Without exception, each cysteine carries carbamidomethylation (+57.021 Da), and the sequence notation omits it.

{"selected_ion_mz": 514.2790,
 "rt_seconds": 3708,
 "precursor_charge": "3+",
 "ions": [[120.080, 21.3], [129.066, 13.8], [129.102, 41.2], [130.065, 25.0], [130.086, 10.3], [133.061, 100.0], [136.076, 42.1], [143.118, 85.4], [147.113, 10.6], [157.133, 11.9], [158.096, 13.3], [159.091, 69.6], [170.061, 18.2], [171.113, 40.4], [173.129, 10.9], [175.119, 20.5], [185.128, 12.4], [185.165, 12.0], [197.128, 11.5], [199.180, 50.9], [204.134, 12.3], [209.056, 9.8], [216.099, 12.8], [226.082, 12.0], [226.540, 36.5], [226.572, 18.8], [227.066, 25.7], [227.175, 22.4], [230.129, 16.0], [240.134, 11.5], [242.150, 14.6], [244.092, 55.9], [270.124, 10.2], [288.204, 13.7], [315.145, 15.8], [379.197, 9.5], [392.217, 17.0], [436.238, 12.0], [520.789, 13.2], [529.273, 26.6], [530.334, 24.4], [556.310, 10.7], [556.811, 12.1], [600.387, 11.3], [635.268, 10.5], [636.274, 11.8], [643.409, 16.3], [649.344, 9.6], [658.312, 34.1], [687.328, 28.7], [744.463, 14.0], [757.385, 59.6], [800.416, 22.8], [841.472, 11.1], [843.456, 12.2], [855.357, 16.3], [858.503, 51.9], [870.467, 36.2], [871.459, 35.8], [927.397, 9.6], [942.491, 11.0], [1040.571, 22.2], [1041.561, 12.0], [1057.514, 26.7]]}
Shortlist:
- ILASVDAAIFNHNR	near certain, 99%
Molecular formula: C68H109N21O20; Monoisotopic mass: 1539.8158 Da; Intensity explained: 19%; Cleavages seen: 7 of 13; Taxon: Fervidobacterium pennivorans; Observed mass: 1539.815 Da
Peak annotations: 120.08 is Imm-F, 175.12 is y1, 199.18 is a2, 227.18 is b2, 436.24 is y7^2+, 529.27 is y9^2+, 687.33 is y5, 800.42 is y6, 871.46 is y7, 942.49 is y8, 1057.51 is y9
Probable co-eluting peptide: DQWAGLIVEHSTGK/3 at m/z 514.26, with 147.11 is y1, 204.13 is y2, 244.09 is b2, 392.22 is y4, 658.31 is y6, 757.39 is y7, 870.47 is y8, 1040.57 is y10

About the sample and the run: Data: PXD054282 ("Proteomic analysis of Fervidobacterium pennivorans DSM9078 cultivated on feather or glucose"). Material from Fervidobacterium pennivorans DSM 9078 was analysed. The proteins had been digested by trypsin. Which instrument? Orbitrap Exploris 480.